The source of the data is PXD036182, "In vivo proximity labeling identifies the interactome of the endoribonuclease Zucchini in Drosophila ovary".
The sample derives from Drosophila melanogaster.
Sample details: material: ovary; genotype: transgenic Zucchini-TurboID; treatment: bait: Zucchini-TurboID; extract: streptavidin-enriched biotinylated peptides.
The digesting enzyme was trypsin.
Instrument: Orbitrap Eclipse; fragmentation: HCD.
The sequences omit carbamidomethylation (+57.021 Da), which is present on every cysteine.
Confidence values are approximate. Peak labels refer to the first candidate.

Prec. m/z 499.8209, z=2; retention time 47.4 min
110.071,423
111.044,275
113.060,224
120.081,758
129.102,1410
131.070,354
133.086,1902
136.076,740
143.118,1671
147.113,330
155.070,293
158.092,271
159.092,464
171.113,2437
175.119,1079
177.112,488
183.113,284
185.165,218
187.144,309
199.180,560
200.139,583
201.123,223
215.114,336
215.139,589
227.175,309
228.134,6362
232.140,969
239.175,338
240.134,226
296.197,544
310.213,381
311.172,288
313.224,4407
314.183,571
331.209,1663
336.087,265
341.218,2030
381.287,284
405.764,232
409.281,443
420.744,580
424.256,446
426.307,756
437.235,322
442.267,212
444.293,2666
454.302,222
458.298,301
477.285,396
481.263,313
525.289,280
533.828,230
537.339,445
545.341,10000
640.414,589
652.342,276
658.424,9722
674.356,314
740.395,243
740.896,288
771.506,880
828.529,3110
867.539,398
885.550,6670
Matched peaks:
175.119  y1+ +R
232.140  y2+ +G
331.209  y3+ +V
444.293  y4+ +I
545.341  y5+ +T
658.424  y6+ +L
771.506  y7+ +L
828.529  y8+ +G
885.550  y9+ +G
171.113  b2+ +LG
228.134  b3+ +G
341.218  b4+ +L
454.302  b5+ +L
158.092  y1-NH3+
215.114  y2-NH3+
314.183  y3-NH3+
640.414  y6-H2O+
405.764  y8-H2O++
867.539  y9-H2O+
537.339  b6-H2O+
143.118  a2+
200.139  a3+
313.224  a4+
426.307  a5+
187.144  internal-LT-CO
199.180  internal-LL-CO
215.139  internal-LT
227.175  internal-LL
Call: LGGLLTIVGR - 0.99
Error: -1.2 ppm
Share of listed intensity explained: 80%
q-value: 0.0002
From protein: RE01652p (Dmel\CG12171, Q9VNF3)
Order taken from the database: none